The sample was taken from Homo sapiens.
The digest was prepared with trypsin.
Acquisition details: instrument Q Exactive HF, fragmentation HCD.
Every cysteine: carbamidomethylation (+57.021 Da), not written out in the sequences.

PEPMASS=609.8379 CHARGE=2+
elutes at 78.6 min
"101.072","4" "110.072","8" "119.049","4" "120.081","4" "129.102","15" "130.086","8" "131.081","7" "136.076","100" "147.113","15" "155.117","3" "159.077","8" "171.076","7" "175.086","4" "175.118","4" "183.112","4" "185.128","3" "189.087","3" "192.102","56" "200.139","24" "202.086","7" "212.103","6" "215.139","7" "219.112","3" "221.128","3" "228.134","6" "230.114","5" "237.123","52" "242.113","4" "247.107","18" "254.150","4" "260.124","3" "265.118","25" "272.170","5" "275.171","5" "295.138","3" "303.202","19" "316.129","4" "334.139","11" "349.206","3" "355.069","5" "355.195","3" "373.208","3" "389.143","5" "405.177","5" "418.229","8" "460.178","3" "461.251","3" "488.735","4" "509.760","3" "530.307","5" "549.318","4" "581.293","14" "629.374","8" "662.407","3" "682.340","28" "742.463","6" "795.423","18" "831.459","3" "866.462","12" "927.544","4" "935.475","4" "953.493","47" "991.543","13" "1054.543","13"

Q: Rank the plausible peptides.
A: NISNQLSITTK (0.98)

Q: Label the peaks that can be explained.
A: {"immonium Q": 101.072, "y1-18": 129.102, "y1-17": 130.086, "y1": 147.113, "a2": 200.139, "b2": 228.134, "y5^2+": 275.171, "y3": 349.206, "y5": 549.318, "y6": 662.407, "b9-18": 953.493, "y9": 991.543, "b10-18": 1054.543}